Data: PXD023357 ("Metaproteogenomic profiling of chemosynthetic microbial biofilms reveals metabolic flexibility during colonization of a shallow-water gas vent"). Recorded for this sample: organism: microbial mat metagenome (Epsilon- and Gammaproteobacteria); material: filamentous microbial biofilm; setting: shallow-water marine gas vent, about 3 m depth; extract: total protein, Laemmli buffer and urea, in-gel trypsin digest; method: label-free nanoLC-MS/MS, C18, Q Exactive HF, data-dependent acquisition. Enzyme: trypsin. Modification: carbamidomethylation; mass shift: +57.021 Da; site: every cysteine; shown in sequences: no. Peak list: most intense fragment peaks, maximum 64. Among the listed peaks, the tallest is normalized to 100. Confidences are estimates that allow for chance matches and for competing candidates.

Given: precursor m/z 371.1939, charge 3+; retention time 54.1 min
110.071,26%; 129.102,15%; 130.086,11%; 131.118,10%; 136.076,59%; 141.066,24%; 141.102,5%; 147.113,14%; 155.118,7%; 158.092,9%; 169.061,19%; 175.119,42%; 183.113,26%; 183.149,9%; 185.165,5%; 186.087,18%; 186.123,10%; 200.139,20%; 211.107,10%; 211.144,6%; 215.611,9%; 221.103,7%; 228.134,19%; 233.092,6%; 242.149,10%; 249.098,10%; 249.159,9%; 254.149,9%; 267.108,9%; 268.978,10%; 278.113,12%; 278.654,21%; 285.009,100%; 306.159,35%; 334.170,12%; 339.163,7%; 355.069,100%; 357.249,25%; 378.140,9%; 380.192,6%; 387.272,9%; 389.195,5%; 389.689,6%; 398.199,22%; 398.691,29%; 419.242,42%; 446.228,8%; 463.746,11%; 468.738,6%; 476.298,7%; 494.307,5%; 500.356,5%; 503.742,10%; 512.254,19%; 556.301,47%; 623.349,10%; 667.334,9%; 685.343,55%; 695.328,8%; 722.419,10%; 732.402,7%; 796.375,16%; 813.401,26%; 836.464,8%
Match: ANLQEHLMR (prob. 99%)
Monoisotopic mass: 1110.5604 Da
Mass error: -0.5 ppm
Matched intensity: 40%
Residues the ladder does not order: A1-N2
Fragment matches: {"685.343": "y5", "556.301": "y4", "419.242": "y3", "175.119": "y1", "306.159": "y2", "398.691": "y6-NH3^2+", "110.071": "imm H", "813.401": "y6", "398.199": "y6-H2O^2+", "278.654": "y4^2+", "169.061": "b2-NH3", "512.254": "y8-NH3^2+", "186.087": "b2", "796.375": "y6-NH3", "334.170": "y5-H2O^2+", "463.746": "y7^2+", "667.334": "y5-H2O", "158.092": "a2", "380.192": "internal-EHL"}
Looks chimeric with: LYNVEHPIK/3 at m/z 371.54, with y1 147.113, y3 357.249, y4 494.307, y5 623.349, y6 722.419, y7 836.464